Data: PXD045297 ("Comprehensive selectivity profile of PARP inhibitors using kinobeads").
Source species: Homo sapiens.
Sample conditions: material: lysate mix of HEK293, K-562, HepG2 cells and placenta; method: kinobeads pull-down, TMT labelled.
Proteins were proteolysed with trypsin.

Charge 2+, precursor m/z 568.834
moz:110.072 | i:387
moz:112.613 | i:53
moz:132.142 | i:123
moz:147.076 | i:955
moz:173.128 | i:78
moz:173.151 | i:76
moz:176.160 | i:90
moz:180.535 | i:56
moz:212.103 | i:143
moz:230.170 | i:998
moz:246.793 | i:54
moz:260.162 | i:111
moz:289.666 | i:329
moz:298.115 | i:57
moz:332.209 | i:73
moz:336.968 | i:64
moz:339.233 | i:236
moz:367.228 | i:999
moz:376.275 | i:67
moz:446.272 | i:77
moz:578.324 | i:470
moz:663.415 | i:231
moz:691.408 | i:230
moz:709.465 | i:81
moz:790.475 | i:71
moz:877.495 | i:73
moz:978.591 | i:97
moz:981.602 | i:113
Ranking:
* (+229.16)-HPNIVSLQ - 99%
Formula: C48[13C]4H86N13[15N]O14; Calculated mass: 1135.6552 Da; Protein's organism: Homo sapiens; Measured neutral mass: 1135.653 Da; Peptide ends: one end was not made by the enzyme; Order not shown by the fragments: P2-N3
Interpreted peaks:
110.072  immonium H
147.076  y1
212.103  int. PN
230.170  cleaved tag
260.162  y2
339.233  a1
367.228  b1
446.272  b2-18
578.324  b3
663.415  a4
691.408  b4
790.475  b5